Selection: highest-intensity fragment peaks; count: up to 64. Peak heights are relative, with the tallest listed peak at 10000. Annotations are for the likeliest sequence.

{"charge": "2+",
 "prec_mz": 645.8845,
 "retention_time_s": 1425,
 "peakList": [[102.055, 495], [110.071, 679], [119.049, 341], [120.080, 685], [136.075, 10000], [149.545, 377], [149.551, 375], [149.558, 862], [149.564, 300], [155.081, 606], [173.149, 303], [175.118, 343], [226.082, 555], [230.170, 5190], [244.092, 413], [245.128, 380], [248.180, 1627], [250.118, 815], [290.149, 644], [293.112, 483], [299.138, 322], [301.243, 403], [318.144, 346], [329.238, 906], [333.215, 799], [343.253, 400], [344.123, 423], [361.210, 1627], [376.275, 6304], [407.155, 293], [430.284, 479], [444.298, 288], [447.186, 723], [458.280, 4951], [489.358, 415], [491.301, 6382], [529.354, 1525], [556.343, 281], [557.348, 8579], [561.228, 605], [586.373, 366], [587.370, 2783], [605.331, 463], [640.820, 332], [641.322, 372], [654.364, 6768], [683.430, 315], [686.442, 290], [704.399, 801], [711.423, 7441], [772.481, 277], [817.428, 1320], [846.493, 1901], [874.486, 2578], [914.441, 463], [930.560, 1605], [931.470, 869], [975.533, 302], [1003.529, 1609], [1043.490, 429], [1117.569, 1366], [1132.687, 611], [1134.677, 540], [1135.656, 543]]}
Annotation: y1 +K[+229.1629] 376.275; y3 +PN 587.370; y4 +V 686.442; y6 +PF 930.560; b1 +[+229.1629]-M 361.210; b3 +PF 605.331; b4 +V 704.399; a1 333.215; imm(F) 120.080; whole tag 230.170
Candidate sequences: {"[+229.1629]-MPFVPNK[+229.1629]": "moderate, 80%"}
Neutral mass: 1289.754 Da
Likely interfering peptide: [+229.1629]-VEVPGYENYYDK[+229.1629], 3+, precursor 645.34. Ions: b2 458.280; y2 491.301; b3 557.348; y3 654.364; b5 711.423; y4 817.428; b6 874.486; y5 931.470; b7 1003.529; b8 1117.569

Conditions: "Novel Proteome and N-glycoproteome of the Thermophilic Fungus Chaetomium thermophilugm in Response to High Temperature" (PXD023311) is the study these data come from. organism=Thermochaetoides thermophila. Experimental condition: strain: CGMCC 3.17990; material: mycelium; medium: CCM medium; time: 3 days growth; temperature: 30, 50 and 55 °C mixed in one TMT set; fraction: 12. Protease used: trypsin. Instrument: Q Exactive Plus (fragmentation by HCD).